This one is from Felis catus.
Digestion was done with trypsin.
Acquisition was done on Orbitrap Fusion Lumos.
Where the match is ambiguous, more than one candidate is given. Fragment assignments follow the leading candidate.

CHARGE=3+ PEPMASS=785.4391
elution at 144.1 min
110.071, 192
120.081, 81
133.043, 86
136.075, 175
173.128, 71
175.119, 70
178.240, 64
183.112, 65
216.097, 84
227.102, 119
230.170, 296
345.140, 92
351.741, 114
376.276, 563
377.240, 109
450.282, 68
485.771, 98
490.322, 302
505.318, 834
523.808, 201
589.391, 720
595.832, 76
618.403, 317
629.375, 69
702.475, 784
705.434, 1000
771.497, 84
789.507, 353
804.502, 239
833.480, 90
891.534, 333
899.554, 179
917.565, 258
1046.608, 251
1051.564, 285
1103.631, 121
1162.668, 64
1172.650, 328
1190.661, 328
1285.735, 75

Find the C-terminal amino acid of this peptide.
Residue: lysine (K).

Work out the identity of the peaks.
120.08  imm. F
133.04  imm. C(cam)
216.10  int SQ
230.17  cleaved tag
345.14  int SQE
376.28  y1
377.24  b1
490.32  b2
505.32  y2
589.39  b3
618.40  y3
702.48  b4
705.43  y4
771.50  b5-18
789.51  b5
804.50  y5
891.53  y6
899.55  b6-18
917.57  b6
1046.61  b7
1051.56  y7
1103.63  b8
1162.67  a9
1172.65  b9-18
1190.66  b9
1285.74  b10-18

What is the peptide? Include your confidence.
[TMT6plex]-FIVLSQEGSLC[Carbamidomethyl]SVSIEK[TMT6plex]
Conf.: 99%

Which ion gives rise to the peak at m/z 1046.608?
m/z 1046.608: b7, the first 7 residues (FIVLSQE), charge 1+.

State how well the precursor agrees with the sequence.
The expected m/z is 785.4396, making the error -0.6 ppm.